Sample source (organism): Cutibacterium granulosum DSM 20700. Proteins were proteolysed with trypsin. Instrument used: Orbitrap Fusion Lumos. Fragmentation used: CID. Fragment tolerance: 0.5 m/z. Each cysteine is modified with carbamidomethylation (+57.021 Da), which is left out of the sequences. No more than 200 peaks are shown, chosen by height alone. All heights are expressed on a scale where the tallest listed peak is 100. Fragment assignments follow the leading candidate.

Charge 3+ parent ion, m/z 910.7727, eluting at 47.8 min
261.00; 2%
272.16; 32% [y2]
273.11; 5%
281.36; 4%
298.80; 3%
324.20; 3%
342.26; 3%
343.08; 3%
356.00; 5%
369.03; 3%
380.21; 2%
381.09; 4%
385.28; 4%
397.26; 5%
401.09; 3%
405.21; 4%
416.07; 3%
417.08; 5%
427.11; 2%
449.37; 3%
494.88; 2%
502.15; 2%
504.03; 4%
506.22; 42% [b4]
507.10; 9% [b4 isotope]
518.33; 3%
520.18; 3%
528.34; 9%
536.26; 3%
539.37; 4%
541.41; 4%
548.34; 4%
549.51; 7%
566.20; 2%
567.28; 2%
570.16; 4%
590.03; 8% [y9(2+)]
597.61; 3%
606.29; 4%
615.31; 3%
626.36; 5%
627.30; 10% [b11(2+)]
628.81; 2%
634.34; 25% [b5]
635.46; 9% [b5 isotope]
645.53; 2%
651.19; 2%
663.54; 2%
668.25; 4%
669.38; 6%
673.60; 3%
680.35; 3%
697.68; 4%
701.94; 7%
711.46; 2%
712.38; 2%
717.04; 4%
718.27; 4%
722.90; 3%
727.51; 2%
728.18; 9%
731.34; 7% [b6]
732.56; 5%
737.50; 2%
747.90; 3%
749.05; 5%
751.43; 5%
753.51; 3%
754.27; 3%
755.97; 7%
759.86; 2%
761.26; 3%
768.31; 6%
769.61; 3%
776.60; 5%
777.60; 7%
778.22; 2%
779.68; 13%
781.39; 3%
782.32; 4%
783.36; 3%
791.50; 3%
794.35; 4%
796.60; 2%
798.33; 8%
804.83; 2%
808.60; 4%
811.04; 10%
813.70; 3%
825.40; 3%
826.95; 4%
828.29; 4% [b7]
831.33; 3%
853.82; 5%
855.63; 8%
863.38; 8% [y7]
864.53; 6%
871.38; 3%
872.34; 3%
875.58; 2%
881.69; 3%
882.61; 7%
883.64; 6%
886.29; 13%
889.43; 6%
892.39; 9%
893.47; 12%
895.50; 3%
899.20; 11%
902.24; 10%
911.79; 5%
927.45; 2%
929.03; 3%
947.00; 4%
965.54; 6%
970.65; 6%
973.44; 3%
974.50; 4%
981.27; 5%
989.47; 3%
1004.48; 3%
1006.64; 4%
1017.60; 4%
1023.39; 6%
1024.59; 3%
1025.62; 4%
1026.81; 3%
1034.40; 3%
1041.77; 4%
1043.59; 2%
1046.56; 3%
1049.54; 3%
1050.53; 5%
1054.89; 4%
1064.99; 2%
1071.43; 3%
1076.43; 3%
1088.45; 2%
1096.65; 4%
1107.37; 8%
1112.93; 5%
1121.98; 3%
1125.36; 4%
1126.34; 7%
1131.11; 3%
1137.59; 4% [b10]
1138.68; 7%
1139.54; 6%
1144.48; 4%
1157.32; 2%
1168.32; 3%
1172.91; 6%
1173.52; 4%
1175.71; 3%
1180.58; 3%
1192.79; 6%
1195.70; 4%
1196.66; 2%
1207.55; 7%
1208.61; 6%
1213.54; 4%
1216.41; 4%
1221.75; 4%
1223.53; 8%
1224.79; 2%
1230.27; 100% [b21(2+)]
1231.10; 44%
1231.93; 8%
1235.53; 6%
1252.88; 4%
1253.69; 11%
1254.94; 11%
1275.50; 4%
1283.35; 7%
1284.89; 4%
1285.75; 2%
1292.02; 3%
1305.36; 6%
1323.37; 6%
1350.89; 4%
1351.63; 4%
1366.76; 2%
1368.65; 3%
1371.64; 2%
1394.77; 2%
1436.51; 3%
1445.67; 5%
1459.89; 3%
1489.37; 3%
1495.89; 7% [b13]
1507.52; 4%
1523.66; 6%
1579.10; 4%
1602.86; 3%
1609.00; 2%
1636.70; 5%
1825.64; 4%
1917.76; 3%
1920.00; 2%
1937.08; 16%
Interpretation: RSFDQPPPVIDKDGEWSQFNDPR
Conf.: 0.99
Modifications: none | Formula: C121H176N34O39 | Matched intensity: 24% | Cleavages seen: 10 of 22 | Taxon: Cutibacterium granulosum